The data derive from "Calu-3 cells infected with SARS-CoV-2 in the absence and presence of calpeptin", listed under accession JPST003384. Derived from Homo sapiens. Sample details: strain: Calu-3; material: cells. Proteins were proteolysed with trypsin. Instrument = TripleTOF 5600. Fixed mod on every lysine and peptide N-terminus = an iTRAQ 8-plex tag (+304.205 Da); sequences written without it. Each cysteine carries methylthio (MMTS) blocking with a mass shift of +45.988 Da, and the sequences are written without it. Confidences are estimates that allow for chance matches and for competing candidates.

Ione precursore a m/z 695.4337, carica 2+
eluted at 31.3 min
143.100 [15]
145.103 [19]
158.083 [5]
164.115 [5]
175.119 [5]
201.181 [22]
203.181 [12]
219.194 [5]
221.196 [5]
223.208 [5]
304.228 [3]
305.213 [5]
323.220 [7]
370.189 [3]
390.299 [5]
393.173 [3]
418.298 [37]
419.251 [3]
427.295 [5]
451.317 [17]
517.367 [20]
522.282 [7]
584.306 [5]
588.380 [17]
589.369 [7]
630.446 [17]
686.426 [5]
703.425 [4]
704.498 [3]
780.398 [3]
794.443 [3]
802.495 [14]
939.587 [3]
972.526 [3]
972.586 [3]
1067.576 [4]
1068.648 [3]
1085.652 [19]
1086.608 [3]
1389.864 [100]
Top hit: LVIGDHK (0.95)
Modifications: only the fixed ones; Error: -5.2 ppm; Intensity explained: 56%; Backbone bonds with an ion: 5 of 6; Protein: Small acidic protein (SMAP, O00193); Residues: 56-62; Species: Homo sapiens; Order taken from the database: G4-D5
Identified fragments: whole tag 305.213 | a1 390.299 | b1 418.298 | y1 451.317 | b2 517.367 | y2 588.380 | b3 630.446 | prec-H2O++ 686.426 | b5 802.495 | y6 972.586 | prec 1389.864